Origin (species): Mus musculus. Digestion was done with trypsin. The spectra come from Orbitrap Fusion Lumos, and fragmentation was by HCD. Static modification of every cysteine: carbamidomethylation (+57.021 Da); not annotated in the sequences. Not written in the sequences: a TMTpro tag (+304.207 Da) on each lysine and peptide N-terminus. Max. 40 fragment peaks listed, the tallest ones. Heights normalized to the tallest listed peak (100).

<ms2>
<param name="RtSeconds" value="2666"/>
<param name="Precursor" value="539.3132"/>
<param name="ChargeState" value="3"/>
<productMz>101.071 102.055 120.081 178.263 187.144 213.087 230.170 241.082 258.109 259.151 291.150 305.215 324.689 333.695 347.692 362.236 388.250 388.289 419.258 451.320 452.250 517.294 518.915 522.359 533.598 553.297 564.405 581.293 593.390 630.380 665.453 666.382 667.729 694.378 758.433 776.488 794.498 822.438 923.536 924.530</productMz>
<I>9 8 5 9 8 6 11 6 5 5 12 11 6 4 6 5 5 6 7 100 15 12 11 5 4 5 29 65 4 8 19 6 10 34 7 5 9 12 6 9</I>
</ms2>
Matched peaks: 451.320 y1, 564.405 y2, 665.453 y3, 794.498 y4, 452.250 b1, 581.293 b2, 694.378 b3, 822.438 b4, 776.488 y4-H2O, 517.294 b2-CH4SO, 630.380 b3-CH4SO, 758.433 b4-CH4SO, 553.297 a2, 666.382 a3, 258.109 int(QE), 101.071 imm(Q), 102.055 imm(E), 305.215 tag ion
Ranked matches: {"M[Oxidation]ELQETIK": 0.99}
Elemental formula: C58[13C]14H124N12[15N]4O22S
Precursor error: +1.8 ppm
Share of listed intensity explained: 71%
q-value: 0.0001
Residues the ladder does not order: none